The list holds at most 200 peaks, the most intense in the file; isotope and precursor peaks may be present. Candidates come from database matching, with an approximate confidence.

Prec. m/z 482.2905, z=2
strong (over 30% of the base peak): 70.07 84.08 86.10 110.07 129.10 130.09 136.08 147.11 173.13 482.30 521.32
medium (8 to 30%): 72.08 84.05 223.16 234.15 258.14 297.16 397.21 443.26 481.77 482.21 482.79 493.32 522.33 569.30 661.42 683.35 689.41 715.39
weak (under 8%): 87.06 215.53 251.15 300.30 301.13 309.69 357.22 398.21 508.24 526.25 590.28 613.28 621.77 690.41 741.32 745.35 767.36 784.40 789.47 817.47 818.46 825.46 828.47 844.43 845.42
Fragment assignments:
y1+ 147.11
y4+ 443.26
b5+ 521.32
b6++ 309.69
b7+ 689.41
b8+ 817.47
y1-H2O+ 129.10
y1-NH3+ 130.09
y2-NH3+ 258.14
a5+ 493.32
a7+ 661.42
a8+ 789.47
PAQ internal 297.16
imm(P) 70.07
imm(Q-NH3) 84.05
imm(K-NH3) 84.08
imm(L/I) 86.10
b5+ 13C 522.33
b7+ 13C 690.41
Interpretation: RGPPLPAQK (confidence 95%)
Chemical formula: C43H74N14O11 | Monoisotopic mass: 962.5661 Da | Explained intensity: 53% | Protein: E3 ubiquitin-protein ligase TRIM8 (Trim8, Q99PJ2) | Protein positions: 97-105 | Organism: Mus musculus | Measured neutral mass: 962.566 Da | Order not shown by the fragments: R1-L5

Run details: In terms of species, the sample is from Mus musculus. Sample details: material: nuclear extract; extract: GFP-trap immunoprecipitate. Digested with trypsin. MS2 spectra: HCD, acquired on Q Exactive HF-X.